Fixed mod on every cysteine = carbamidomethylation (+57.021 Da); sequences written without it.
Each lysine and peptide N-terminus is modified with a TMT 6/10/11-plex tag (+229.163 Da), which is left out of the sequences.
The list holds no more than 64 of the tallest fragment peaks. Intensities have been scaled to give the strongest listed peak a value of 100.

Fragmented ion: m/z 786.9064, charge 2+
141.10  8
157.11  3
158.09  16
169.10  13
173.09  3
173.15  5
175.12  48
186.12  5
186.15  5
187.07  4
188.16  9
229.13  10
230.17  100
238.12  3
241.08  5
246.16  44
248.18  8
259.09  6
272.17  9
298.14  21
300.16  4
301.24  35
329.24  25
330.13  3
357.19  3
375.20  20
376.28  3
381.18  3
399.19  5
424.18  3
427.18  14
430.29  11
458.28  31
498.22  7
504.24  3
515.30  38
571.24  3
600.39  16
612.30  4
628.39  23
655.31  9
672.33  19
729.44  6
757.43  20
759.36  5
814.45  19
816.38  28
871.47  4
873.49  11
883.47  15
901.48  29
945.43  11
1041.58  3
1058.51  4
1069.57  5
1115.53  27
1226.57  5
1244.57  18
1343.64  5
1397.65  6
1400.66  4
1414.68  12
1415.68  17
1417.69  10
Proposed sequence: VEGIEGSPAEEAR
Conf.: 99%
Close rivals: none
PTMs: only the fixed ones
Chemical formula: C63[13C]4H110N17[15N]O25
Precursor error: -0.7 ppm
Intensity explained: 86%
Backbone bonds with an ion: 11 of 12
Protein: Lipopolysaccharide-responsive and beige-like anchor protein (Lrba, A0A0G2JYR4)
Protein positions: 1112-1124
Neutral mass: 1571.798 Da
Order taken from the database: P8-A9
Peak assignments:
141.10  8 = int(PA-CO)
157.11  3 = y1-H2O+
158.09  16 = y1-NH3+
169.10  13 = int(PA)
173.09  3 = ?
173.15  5 = ?
175.12  48 = y1+
186.12  5 = ?
186.15  5 = ?
187.07  4 = int(EG)
188.16  9 = ?
229.13  10 = y2-NH3+
230.17  100 = whole tag
238.12  3 = ?
241.08  5 = int(EE-H2O)
246.16  44 = y2+
248.18  8 = ?
259.09  6 = int(EE)
272.17  9 = ?
298.14  21 = int(PAE)
300.16  4 = int(EGI)
301.24  35 = a1+
329.24  25 = b1+
330.13  3 = int(AEE)
357.19  3 = y3-H2O+
375.20  20 = y3+
376.28  3 = ?
381.18  3 = ?
399.19  5 = ?
424.18  3 = ?
427.18  14 = int(PAEE)
430.29  11 = a2+
458.28  31 = b2+
498.22  7 = int(PAEEA)
504.24  3 = y4+
515.30  38 = b3+
571.24  3 = ?
600.39  16 = a4+
612.30  4 = ?
628.39  23 = b4+
655.31  9 = y6-NH3+
672.33  19 = y6+
729.44  6 = a5+
757.43  20 = b5+
759.36  5 = y7+
814.45  19 = b6+
816.38  28 = y8+
871.47  4 = ?
873.49  11 = a7+
883.47  15 = b7-H2O+
901.48  29 = b7+
945.43  11 = y9+
1041.58  3 = a9+
1058.51  4 = y10+
1069.57  5 = b9+
1115.53  27 = y11+
1226.57  5 = y12-H2O+
1244.57  18 = y12+
1343.64  5 = ?
1397.65  6 = ?
1400.66  4 = ?
1414.68  12 = ?
1415.68  17 = ?
1417.69  10 = ?

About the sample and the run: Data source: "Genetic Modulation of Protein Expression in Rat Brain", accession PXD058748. The biological source of the sample is Rattus norvegicus. Sample conditions: material: whole brain. Proteins were cut into peptides with trypsin. The mass spectrometer used was Orbitrap Fusion, with HCD as the fragmentation method.